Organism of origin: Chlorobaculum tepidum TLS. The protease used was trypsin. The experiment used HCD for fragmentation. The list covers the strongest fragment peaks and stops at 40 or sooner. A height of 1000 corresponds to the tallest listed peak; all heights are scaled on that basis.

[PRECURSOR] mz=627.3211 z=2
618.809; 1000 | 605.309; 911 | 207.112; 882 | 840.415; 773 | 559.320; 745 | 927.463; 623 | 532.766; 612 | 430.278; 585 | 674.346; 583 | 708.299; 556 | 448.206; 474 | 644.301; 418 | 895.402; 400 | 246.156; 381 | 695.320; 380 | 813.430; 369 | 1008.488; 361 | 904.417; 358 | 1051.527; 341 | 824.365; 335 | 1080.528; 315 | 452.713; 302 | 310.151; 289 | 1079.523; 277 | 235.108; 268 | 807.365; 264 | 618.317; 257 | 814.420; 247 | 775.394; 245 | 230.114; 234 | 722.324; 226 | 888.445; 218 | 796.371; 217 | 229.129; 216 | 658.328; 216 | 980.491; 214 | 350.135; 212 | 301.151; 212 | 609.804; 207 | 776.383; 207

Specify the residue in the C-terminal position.
Arginine, written R.

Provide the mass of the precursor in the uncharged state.
The expression (m/z − 1.00728) × 2 evaluates to 1252.628 Da.

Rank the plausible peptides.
{"TAHNRDEAIAR": 0.99}

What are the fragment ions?
y2 = 246.156 | y4 = 430.278 | y5 = 559.320 | y6 = 674.346 | b3 = 310.151 | b6 = 695.320 | b7 = 824.365 | b8 = 895.402 | b8^2 = 448.206 | b9 = 1008.488 | b10 = 1079.523 | y2-NH3 = 229.129 | y8-NH3 = 927.463 | y9-NH3^2 = 532.766 | a7 = 796.371 | a9 = 980.491 | a10 = 1051.527 | p-H2O^2 = 618.317 | p-NH3^2 = 618.809 | b10 iso1 = 1080.528

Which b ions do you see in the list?
b3, b6, b7, b8, b9 and b10.

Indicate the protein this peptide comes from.
Biotin carboxylase (accC, Q8KG13), residues 390 to 400.

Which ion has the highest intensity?
The ion p-NH3^2 accounts for m/z 618.809: the whole peptide after loss of ammonia.

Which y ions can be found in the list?
y2, y4, y5 and y6.